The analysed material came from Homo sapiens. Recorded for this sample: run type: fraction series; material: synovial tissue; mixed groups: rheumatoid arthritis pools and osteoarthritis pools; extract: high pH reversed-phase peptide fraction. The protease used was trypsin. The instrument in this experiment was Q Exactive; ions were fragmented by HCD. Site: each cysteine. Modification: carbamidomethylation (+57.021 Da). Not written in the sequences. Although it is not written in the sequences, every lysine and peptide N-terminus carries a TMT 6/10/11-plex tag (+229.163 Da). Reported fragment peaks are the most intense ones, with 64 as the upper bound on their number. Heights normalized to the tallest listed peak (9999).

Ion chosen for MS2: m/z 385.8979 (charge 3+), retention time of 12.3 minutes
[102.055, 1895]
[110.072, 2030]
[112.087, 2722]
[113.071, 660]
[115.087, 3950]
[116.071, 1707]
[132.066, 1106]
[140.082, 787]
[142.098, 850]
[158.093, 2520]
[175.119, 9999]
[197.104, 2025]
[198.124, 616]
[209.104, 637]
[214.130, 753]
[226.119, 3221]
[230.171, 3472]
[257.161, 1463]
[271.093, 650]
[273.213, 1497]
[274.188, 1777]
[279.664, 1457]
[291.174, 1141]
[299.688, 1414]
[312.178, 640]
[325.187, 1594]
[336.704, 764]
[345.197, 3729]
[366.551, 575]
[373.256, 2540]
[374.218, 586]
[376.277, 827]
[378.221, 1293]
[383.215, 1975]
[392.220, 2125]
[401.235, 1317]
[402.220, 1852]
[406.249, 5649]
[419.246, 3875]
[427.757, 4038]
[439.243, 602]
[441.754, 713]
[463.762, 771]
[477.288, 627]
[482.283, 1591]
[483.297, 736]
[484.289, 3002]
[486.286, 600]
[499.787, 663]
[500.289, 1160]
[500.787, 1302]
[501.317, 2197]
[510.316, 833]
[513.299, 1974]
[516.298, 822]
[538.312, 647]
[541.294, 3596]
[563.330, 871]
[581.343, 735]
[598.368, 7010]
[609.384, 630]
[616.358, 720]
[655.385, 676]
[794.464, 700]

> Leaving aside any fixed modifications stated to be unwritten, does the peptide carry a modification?
None.

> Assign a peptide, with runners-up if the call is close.
DGRPQVVR (99%)

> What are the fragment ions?
imm. R-17: 112.09
y1-17: 158.09
y1: 175.12
int(PQ-28): 198.12
int(GR): 214.13
int(PQ): 226.12
tag ion: 230.17
y2-17: 257.16
y2: 274.19
b3^2: 279.66
y5-17^2: 291.17
y5^2: 299.69
int(PQV): 325.19
b1: 345.20
y3: 373.26
b5-18^2: 383.22
b5^2: 392.22
b2: 402.22
y7^2: 406.25
int(GRPQ): 439.24
b6^2: 441.75
b7-18^2: 482.28
y4-17: 484.29
y4: 501.32
b3-17: 541.29
y5-17: 581.34
y5: 598.37
y7-17: 794.46

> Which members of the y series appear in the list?
y1, y2, y3, y4, y5 and y7.

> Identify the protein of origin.
Tenascin-X (TNXB, P22105), residues 2133 to 2140.

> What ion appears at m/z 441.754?
That peak, m/z 441.754, is b6^2: the first 6 residues (DGRPQV), charge 2+.

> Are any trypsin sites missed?
Missed cleavages: none.